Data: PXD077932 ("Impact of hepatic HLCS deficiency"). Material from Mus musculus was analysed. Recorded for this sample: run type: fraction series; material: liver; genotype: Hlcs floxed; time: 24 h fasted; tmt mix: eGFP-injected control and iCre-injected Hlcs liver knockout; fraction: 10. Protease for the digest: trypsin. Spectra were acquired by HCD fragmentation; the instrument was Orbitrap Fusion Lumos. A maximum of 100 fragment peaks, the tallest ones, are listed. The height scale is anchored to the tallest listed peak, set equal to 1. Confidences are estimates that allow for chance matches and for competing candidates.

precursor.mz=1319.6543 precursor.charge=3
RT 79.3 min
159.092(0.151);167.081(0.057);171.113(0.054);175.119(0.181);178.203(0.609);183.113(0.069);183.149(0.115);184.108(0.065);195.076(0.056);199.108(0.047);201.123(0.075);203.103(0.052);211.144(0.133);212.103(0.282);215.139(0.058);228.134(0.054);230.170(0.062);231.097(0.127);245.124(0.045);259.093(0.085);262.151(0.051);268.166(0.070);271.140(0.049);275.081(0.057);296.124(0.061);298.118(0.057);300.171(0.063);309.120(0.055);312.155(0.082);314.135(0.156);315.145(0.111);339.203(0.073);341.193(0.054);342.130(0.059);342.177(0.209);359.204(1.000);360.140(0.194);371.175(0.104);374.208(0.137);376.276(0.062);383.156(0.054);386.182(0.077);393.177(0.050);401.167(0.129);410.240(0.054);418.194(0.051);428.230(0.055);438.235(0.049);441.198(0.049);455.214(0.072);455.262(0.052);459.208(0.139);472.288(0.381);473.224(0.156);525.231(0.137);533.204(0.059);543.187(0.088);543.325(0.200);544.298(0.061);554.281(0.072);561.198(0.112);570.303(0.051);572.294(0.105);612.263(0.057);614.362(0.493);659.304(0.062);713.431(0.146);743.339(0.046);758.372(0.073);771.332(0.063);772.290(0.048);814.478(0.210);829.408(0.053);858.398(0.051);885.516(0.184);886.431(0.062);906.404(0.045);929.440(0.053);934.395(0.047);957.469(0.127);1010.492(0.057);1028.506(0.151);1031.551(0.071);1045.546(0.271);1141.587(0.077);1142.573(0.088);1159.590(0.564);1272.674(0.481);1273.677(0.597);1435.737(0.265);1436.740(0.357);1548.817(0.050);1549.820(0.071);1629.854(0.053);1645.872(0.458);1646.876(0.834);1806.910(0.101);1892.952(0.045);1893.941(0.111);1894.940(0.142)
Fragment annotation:
159.092	imm. W
171.113	int VA
175.119	y1
183.113	b2-H2O
183.149	int PL-CO
184.108	int NP-CO
199.108	int PT
201.123	b2
203.103	int TE-CO
211.144	int PL
212.103	int NP
215.139	int TL
228.134	y4-NH3 2+
231.097	int TE
245.124	y2-NH3
259.093	int EE
262.151	y2
271.140	int QAA
275.081	int NC[Carbamidomethyl]
296.124	int PTD-H2O
300.171	int LW
312.155	b3-H2O
314.135	int PTD
315.145	int WQ
341.193	y3-H2O
342.130	int TEE-H2O
342.177	y3-NH3
359.204	y3
360.140	int TEE
371.175	int C[Carbamidomethyl]PL
374.208	int PLY
386.182	int WQA
401.167	int PTDS
428.230	int LWQ
441.198	b4-H2O
455.262	y4-NH3
459.208	b4
472.288	y4
473.224	int TEEL
525.231	int PNPTD
543.325	y5
544.298	a5
554.281	b5-H2O
561.198	int PTDSC[Carbamidomethyl]
572.294	b5
612.263	int PNPTDS
614.362	y6
713.431	y7
758.372	b6
814.478	y8
885.516	y9
886.431	b7
957.469	b8
1010.492	b9-H2O
1028.506	b9
1045.546	y10
1141.587	b10
1142.573	y11-NH3
1159.590	y11
1272.674	y12
1273.677	y12 isotope
1435.737	y13
1436.740	y13 isotope
1548.817	y14
1549.820	y14 isotope
1645.872	y15
1646.876	y15 isotope
1892.952	y17
Putative IDs:
1. VTEELWQAALATLNPNPTDSC[Carbamidomethyl]PLYLNC[Carbamidomethyl]ATVAALPSR | 99%
Modifications: carbamidomethylation on C21 and carbamidomethylation on C27 | Calculated monoisotopic mass: 3955.9448 Da | Backbone bonds with an ion: 24 of 35 | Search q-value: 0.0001 | Protein's organism: Mus musculus | Residues whose order the peaks leave open: V1-T2, A11-D19, S20-C21